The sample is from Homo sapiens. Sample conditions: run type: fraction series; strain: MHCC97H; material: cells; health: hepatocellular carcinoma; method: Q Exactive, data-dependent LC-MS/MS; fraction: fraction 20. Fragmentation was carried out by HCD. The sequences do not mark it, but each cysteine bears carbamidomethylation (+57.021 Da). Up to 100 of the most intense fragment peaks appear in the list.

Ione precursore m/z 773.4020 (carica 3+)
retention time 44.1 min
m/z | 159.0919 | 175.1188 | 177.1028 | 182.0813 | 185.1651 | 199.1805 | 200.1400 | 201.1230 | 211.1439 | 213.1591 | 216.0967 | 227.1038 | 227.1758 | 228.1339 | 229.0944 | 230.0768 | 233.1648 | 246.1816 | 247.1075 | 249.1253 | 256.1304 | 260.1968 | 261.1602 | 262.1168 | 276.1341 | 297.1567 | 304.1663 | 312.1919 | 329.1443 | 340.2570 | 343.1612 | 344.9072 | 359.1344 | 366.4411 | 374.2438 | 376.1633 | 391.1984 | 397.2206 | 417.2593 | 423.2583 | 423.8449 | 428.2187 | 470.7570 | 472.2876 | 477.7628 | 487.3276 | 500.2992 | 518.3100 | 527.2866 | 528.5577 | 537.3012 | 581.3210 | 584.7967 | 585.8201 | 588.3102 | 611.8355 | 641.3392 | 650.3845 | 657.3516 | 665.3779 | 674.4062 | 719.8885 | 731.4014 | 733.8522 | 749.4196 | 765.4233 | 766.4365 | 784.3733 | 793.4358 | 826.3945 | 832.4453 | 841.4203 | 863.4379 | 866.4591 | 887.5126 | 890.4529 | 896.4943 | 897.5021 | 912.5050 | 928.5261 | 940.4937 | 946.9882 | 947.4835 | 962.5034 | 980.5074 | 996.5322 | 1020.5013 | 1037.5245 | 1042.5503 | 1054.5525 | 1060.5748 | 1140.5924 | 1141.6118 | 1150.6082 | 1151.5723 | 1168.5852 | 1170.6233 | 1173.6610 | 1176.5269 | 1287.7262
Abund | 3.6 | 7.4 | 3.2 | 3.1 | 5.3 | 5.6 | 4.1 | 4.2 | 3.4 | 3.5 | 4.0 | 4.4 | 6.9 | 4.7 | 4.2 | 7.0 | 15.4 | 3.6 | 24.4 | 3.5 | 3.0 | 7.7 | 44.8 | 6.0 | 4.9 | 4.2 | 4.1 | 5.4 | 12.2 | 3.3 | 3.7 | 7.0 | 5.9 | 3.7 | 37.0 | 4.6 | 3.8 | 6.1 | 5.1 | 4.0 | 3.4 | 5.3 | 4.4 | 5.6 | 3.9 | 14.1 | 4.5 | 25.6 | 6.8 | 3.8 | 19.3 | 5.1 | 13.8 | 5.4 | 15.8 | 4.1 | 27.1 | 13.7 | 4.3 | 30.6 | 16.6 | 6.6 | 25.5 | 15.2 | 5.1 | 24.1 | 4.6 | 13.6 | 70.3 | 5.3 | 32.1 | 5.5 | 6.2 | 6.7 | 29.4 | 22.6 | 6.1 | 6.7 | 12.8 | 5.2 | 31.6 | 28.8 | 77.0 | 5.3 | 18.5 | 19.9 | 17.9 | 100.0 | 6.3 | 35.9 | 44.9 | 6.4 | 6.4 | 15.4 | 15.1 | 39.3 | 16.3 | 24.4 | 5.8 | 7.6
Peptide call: RLFTFQFNNLGNTDINYIK 99%
Modified residues: none
Molecular formula: C107H160N28O30
Monoisotopic mass: 2317.1855 Da
Precursor mass error: -0.6 ppm
Explained intensity: 45%
Bond coverage: 15 of 18
Source protein: Ubiquitin carboxyl-terminal hydrolase 15 (USP15, Q9Y4E8)
Observed mass: 2317.184 Da
Residues the ladder does not order: R1-F3, I18-K19
Peak identities: int NL-28 at 200.1400; int NT at 216.0967; int NL at 228.1339; int NN at 229.0944; int FT at 249.1253; y2 at 260.1968; int FN at 262.1168; int FQ at 276.1341; int DIN at 343.1612; int FNN at 376.1633; int INY at 391.1984; b6(2+) at 397.2206; b3 at 417.2593; y3 at 423.2583; b7(2+) at 470.7570; b4-18 at 500.2992; b4 at 518.3100; y4 at 537.3012; b9(2+) at 584.7967; b10(2+) at 641.3392; y5 at 650.3845; b5 at 665.3779; y6 at 765.4233; b6 at 793.4358; b14-17(2+) at 826.3945; y7 at 866.4591; a7 at 912.5050; b7 at 940.4937; y8-18 at 962.5034; y8 at 980.5074; y9-17 at 1020.5013; y9 at 1037.5245; b8 at 1054.5525; a9 at 1140.5924; y10 at 1150.6082; b9-17 at 1151.5723; b9 at 1168.5852
Probable co-eluting peptide: LFILLDTGTTPVTR (2+), giving y1 at 175.1188; b2 at 261.1602; b3 at 374.2438; y4 at 472.2876; b4 at 487.3276; y7 at 731.4014; y8 at 832.4453; y9 at 947.4835